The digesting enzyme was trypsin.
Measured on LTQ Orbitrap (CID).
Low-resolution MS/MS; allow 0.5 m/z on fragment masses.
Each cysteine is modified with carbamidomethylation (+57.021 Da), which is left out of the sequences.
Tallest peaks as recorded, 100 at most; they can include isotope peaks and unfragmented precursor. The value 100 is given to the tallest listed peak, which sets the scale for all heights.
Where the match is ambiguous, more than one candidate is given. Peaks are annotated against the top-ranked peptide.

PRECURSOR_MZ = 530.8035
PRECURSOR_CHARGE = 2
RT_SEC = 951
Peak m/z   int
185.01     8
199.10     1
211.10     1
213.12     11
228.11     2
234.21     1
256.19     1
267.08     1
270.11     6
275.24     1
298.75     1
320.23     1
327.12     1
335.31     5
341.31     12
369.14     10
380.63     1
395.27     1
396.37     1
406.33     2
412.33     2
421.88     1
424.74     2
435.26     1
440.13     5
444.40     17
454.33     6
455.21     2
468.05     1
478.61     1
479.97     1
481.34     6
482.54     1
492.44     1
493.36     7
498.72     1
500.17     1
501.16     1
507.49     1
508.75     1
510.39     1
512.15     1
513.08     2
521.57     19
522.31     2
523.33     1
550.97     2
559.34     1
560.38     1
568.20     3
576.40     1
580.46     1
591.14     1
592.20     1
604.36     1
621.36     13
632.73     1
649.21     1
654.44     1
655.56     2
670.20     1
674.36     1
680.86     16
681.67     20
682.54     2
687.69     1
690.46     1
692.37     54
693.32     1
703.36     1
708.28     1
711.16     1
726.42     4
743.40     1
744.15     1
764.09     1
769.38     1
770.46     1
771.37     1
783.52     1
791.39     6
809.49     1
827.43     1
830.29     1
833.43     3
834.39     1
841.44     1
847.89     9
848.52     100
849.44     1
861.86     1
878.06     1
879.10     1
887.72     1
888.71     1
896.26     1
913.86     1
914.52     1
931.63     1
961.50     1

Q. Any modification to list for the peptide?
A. No, none.

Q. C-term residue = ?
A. Residue: lysine (K).

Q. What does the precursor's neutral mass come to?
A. It comes to 1059.592 Da, via (m/z − 1.00728) × 2.

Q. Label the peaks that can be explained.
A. 335.31: y3 | 406.33: y4 | 493.36: y5 | 621.36: y6 | 692.37: y7 | 791.39: y8 | 848.52: y9 | 481.34: y10++ | 213.12: b2 | 270.11: b3 | 369.14: b4 | 440.13: b5 | 568.20: b6 | 726.42: b8 | 185.01: a2 | 341.31: a4 | 521.57: p-H2O++ | 693.32: y7 iso1 | 849.44: y9 iso1

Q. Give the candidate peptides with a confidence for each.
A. VIGVAQSATSK
Chance of being right: 99%

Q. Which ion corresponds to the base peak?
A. Assignment for m/z 848.52: y9, i.e. the last 9 residues (GVAQSATSK), charge 1+.